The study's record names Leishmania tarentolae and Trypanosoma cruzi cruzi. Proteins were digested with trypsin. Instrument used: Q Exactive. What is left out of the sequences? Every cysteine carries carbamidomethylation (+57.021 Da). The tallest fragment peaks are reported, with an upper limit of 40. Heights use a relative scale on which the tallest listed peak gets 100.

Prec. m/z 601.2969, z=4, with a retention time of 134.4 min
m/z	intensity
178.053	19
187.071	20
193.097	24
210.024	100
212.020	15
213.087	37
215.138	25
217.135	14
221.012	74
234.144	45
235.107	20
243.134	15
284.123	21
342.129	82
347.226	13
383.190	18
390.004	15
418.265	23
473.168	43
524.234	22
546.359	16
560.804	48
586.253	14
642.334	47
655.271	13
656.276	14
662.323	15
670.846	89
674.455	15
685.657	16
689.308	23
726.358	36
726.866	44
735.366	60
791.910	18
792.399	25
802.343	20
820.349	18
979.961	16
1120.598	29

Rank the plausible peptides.
FSIPDEMLEGYGEEMKKALSK (secure, 99%)

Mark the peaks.
187.071 int. EG, 213.087 int. PD, 215.138 int. LE-CO, 234.144 y2, 235.107 b2, 243.134 int. LE, 342.129 int. PDE, 347.226 y3, 418.265 y4, 473.168 int. PDEM, 546.359 y5, 560.804 y10++, 586.253 int. PDEML, 642.334 y11++, 662.323 y12-NH3++, 670.846 y12++, 674.455 y6, 685.657 y18+++, 689.308 b6, 726.358 y13-H2O++, 726.866 y13-H2O++ M+1, 735.366 y13++, 791.910 y14++, 802.343 b7-H2O, 820.349 b7, 1120.598 y10

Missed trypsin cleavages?
2, located after K16 and K17.

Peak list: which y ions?
y2, y3, y4, y5, y6, y10, y11, y12, y13, y14 and y18.

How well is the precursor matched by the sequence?
The m/z should be 601.2959 in theory, so the error is +1.6 ppm.

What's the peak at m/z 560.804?
Ion: y10++. m/z: 560.804. Corresponds to the last 10 residues (GEEMKKALSK), charge 2+.